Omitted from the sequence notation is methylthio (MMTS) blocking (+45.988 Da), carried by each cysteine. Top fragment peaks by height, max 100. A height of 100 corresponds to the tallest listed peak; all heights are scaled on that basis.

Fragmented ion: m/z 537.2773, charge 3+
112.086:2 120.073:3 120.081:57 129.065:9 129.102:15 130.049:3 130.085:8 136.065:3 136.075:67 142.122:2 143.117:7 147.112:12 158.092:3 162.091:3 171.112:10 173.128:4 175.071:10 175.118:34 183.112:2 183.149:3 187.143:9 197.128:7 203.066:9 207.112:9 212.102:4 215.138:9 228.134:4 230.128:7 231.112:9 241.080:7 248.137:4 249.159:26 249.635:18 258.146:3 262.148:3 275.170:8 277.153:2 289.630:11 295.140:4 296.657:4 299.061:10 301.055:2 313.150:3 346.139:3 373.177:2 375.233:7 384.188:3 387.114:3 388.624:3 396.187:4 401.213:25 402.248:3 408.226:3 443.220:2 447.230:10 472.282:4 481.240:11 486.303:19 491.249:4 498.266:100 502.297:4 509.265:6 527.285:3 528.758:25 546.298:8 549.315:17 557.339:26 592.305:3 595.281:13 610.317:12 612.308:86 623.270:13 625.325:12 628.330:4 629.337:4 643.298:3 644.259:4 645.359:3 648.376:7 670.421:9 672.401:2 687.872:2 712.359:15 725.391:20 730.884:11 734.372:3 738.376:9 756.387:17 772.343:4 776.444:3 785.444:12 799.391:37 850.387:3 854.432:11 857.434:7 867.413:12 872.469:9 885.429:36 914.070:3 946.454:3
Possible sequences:
1. LPGGTTTQEINPPER (secure, 98%)
Elemental formula: C68H112N20O25; Precursor neutral mass: 1608.810 Da; Stretches of unproven order: L1-T6, P13-E14
Fragment annotation:
| m/z | ion |
|---|---|
| 112.09 | R-NH3 immonium |
| 158.09 | y1-NH3 |
| 175.12 | y1 |
| 183.15 | a2 |
| 212.10 | PGG internal |
| 249.64 | y4++ |
| 313.15 | PGGT internal |
| 384.19 | y3-NH3 |
| 401.21 | y3 |
| 408.23 | b5-H2O |
| 481.24 | y4-NH3 |
| 498.27 | y4 |
| 509.27 | b6-H2O |
| 527.29 | b6 |
| 595.28 | y5-NH3 |
| 610.32 | b7-H2O |
| 612.31 | y5 |
| 628.33 | b7 |
| 725.39 | y6 |
| 738.38 | b8-H2O |
| 756.39 | b8 |
| 854.43 | y7 |
| 857.43 | a9 |
| 867.41 | b9-H2O |
| 885.43 | b9 |

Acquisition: The sample derives from Saccharomyces cerevisiae. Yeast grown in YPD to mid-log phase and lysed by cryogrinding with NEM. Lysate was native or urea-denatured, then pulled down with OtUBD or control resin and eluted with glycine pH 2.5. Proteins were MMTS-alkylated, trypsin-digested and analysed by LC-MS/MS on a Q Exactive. Experimental condition: material: whole cell lysate, affinity pulldown eluate; medium: YPD; time: mid-exponential phase. Proteolytic enzyme: trypsin. MS used: Q Exactive.